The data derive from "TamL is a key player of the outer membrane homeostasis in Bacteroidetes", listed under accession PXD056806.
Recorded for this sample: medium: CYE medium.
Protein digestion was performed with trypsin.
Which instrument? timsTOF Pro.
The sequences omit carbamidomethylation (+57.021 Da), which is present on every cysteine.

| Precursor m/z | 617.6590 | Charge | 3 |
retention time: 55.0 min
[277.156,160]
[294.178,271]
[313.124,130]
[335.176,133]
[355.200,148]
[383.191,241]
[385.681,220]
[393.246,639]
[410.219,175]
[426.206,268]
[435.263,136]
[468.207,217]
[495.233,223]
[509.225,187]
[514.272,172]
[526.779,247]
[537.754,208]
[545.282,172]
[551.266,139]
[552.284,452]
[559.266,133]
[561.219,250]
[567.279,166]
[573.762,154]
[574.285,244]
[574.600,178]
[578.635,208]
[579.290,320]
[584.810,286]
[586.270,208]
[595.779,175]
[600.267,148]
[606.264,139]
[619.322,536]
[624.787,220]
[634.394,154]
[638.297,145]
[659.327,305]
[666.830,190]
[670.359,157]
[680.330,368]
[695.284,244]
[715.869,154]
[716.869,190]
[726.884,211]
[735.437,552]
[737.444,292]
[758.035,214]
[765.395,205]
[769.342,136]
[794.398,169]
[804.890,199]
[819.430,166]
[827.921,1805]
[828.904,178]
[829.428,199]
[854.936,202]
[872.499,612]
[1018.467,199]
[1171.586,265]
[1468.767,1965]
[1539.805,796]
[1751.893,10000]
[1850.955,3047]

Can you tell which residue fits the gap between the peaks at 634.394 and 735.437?
Spacing 101.043 -> threonine (T), residue mass 101.048.

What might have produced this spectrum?
#1 VPDAPSHFQHTAGLVFK, probability 99%

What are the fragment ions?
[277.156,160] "y2-NH3"
[294.178,271] "y2"
[313.124,130] "?"
[335.176,133] "?"
[355.200,148] "a4"
[383.191,241] "b4"
[385.681,220] "?"
[393.246,639] "y3"
[410.219,175] "?"
[426.206,268] "b8^2"
[435.263,136] "?"
[468.207,217] "internal PDAPS"
[495.233,223] "?"
[509.225,187] "?"
[514.272,172] "?"
[526.779,247] "?"
[537.754,208] "?"
[545.282,172] "?"
[551.266,139] "?"
[552.284,452] "y15^3"
[559.266,133] "?"
[561.219,250] "?"
[567.279,166] "b6"
[573.762,154] "?"
[574.285,244] "?"
[574.600,178] "?"
[578.635,208] "?"
[579.290,320] "?"
[584.810,286] "?"
[586.270,208] "?"
[595.779,175] "?"
[600.267,148] "?"
[606.264,139] "?"
[619.322,536] "?"
[624.787,220] "?"
[634.394,154] "y6"
[638.297,145] "?"
[659.327,305] "?"
[666.830,190] "?"
[670.359,157] "?"
[680.330,368] "?"
[695.284,244] "?"
[715.869,154] "?"
[716.869,190] "?"
[726.884,211] "?"
[735.437,552] "y7"
[737.444,292] "?"
[758.035,214] "?"
[765.395,205] "?"
[769.342,136] "?"
[794.398,169] "?"
[804.890,199] "?"
[819.430,166] "?"
[827.921,1805] "y15^2"
[828.904,178] "?"
[829.428,199] "?"
[854.936,202] "?"
[872.499,612] "y8"
[1018.467,199] "?"
[1171.586,265] "?"
[1468.767,1965] "y13"
[1539.805,796] "y14"
[1751.893,10000] "y16"
[1850.955,3047] "precursor"